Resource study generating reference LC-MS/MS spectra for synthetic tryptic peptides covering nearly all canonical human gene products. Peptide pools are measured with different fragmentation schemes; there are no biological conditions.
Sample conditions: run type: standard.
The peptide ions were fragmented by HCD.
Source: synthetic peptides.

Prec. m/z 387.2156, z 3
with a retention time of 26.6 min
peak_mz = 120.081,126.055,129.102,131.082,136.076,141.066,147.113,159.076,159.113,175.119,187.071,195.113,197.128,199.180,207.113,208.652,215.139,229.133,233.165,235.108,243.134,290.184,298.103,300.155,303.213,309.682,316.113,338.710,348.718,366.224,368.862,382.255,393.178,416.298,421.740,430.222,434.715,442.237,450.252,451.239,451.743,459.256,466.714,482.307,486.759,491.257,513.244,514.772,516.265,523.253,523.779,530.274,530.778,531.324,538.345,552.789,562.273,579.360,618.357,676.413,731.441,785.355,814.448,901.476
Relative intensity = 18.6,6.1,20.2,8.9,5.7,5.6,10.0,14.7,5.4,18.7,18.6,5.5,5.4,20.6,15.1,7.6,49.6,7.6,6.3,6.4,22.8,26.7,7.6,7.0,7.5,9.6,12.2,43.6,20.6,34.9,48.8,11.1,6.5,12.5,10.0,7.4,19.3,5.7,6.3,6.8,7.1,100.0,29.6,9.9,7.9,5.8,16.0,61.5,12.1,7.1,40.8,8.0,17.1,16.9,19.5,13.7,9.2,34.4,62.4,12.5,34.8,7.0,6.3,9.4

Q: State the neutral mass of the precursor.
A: The m/z less the proton mass (1.00728), all multiplied by 3, is 1158.625 Da.

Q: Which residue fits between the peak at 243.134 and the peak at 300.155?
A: That is a gap of 57.021, so it matches glycine (G) (residue mass 57.021).

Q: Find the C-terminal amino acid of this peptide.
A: Arginine, R.

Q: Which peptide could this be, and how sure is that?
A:
  LEGELSDLKR, probability 99%

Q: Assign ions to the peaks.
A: 159.076 [internal-EG-CO], 175.119 [y1], 187.071 [internal-EG], 208.652 [y3^2], 215.139 [a2], 243.134 [b2], 298.103 [internal-EGE-H2O], 300.155 [b3], 303.213 [y2], 309.682 [y5^2], 316.113 [internal-EGE], 366.224 [y6^2], 416.298 [y3], 421.740 [y7-H2O^2], 450.252 [y8-H2O^2], 459.256 [y8^2], 514.772 [y9-H2O^2], 523.779 [y9^2], 531.324 [y4], 618.357 [y5], 731.441 [y6]

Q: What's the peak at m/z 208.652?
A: m/z 208.652, ion y3^2, the last 3 residues (LKR), charge 2+.

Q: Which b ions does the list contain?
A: b2 and b3.

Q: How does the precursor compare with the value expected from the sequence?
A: The calculated value is m/z 387.2154, and the resulting error is +0.4 ppm.

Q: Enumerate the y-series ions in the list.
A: y1, y2, y3, y4, y5, y6, y8 and y9.